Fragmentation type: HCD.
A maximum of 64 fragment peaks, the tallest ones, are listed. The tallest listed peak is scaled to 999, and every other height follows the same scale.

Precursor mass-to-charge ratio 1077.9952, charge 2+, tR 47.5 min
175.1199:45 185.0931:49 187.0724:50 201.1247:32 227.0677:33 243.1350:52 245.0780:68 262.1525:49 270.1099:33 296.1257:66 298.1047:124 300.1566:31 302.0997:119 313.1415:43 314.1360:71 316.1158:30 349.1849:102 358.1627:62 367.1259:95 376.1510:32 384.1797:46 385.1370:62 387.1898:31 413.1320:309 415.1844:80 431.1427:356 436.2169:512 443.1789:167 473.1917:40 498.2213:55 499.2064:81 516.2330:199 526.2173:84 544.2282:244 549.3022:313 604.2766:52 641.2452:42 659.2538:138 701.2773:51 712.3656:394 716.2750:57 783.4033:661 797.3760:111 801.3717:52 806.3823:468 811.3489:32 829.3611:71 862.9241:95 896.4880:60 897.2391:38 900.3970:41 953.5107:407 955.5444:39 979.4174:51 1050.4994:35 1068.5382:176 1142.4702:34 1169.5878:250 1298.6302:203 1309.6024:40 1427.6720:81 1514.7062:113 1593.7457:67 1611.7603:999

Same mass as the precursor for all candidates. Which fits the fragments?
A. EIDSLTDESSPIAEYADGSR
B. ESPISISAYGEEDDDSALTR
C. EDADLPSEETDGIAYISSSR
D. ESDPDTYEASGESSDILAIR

Option C.

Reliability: very high
Matched peaks:
175.1199: y1
185.0931: PS internal
187.0724: DA internal
201.1247: IS internal
227.0677: b2-H2O
245.0780: b2
262.1525: y2
296.1257: PSE-H2O internal
298.1047: b3-H2O
300.1566: ADL internal
302.0997: DAD internal
314.1360: PSE internal
316.1158: b3
349.1849: y3
387.1898: TDGI internal
413.1320: b4-H2O
415.1844: DADL internal
431.1427: b4
436.2169: y4
443.1789: PSEE internal
516.2330: a5
526.2173: b5-H2O
544.2282: b5
549.3022: y5
659.2538: PSEETD internal
712.3656: y6
783.4033: y7
797.3760: y15-H2O^2
806.3823: y15^2
862.9241: y16^2
896.4880: y8
953.5107: y9
1068.5382: y10
1169.5878: y11
1298.6302: y12
1427.6720: y13
1514.7062: y14
1593.7457: y15-H2O
1611.7603: y15